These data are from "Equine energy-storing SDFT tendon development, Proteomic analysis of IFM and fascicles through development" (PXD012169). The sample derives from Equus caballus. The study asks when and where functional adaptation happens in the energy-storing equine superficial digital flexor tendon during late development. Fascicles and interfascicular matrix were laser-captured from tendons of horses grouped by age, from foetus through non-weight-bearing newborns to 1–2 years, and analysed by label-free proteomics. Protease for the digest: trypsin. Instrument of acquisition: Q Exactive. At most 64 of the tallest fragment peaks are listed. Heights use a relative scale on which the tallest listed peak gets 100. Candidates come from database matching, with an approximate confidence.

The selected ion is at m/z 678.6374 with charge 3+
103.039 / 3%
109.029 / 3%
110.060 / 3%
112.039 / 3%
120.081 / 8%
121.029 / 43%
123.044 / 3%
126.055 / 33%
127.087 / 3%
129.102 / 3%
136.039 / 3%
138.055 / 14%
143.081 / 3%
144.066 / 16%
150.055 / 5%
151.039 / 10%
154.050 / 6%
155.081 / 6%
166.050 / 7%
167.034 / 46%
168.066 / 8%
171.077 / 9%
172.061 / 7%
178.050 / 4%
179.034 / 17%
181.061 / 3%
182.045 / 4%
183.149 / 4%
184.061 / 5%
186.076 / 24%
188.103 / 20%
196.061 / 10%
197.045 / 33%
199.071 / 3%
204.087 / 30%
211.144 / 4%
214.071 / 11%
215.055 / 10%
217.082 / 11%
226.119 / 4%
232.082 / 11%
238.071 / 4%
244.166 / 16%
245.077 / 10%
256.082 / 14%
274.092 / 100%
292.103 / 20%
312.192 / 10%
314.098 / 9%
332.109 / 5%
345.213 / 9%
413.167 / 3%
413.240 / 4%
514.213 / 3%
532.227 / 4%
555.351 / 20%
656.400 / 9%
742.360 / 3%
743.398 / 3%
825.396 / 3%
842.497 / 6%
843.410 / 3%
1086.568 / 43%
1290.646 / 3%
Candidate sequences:
1) DESVTPLTPK + O-linked sugar of composition HexNAc1Hex1NeuAc2 (+947.323 Da) (site open) | probable
Neutral mass: 2032.890 Da
Fragment assignments:
129.102: y1-H2O
138.055: HexNAc fragment oxonium
144.066: HexNAc fragment oxonium
168.066: HexNAc-2H2O oxonium
183.149: int PL-CO
186.076: HexNAc-H2O oxonium
204.087: HexNAc oxonium
211.144: int PL
217.082: a2
244.166: y2
245.077: b2
274.092: NeuAc-H2O oxonium
292.103: NeuAc oxonium
312.192: int TPL
314.098: b3-H2O
332.109: b3
345.213: y3
413.167: b4-H2O
413.240: y8-NH3^2+
514.213: b5-H2O
532.227: b5
555.351: y5
656.400: y6
742.360: b7
825.396: b8-H2O
842.497: y8
843.410: b8
1086.568: Y0